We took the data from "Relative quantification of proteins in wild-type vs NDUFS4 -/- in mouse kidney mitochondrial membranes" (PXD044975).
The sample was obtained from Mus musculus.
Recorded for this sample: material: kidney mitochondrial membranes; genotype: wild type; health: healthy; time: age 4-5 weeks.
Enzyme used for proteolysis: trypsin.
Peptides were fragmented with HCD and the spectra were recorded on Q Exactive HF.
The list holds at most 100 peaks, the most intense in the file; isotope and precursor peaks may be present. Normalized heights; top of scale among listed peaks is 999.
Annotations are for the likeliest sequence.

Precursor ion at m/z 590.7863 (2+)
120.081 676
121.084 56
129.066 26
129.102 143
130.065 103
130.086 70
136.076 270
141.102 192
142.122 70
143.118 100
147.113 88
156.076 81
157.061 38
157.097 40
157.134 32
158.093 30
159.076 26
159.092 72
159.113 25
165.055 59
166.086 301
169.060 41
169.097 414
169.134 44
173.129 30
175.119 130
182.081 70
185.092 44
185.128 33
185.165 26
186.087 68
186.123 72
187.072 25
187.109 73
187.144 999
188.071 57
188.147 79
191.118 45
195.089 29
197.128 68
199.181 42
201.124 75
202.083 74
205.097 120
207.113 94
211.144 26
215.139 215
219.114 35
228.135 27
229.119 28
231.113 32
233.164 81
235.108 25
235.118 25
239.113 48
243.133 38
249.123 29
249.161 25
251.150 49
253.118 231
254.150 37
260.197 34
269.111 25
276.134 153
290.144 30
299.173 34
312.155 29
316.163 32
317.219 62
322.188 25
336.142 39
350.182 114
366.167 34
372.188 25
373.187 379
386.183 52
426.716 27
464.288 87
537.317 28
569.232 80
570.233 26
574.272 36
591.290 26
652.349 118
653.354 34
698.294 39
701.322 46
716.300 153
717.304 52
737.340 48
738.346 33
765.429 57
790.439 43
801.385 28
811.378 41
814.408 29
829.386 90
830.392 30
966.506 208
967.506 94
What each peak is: 120.081 imm. F | 121.084 imm. F 13C | 166.086 y1 | 235.108 y2-H2O | 239.113 b2 | 253.118 y2 | 569.232 b5 | 570.233 b5 13C | 698.294 b6-H2O | 716.300 b6 | 717.304 b6 13C | 801.385 a7 | 811.378 b7-H2O | 829.386 b7 | 830.392 b7 13C
Best match: THSDQFLVSF (confidence 99%)
Mods: none
Calculated mass: 1179.5560 Da
Precursor error: +1.7 ppm
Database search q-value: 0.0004
Source protein: ATP synthase F(1) complex subunit gamma, mitochondrial (Atp5f1c, Q91VR2)
Specificity: one end was not made by the enzyme
Stretches of unproven order: T1-H2, S3-Q5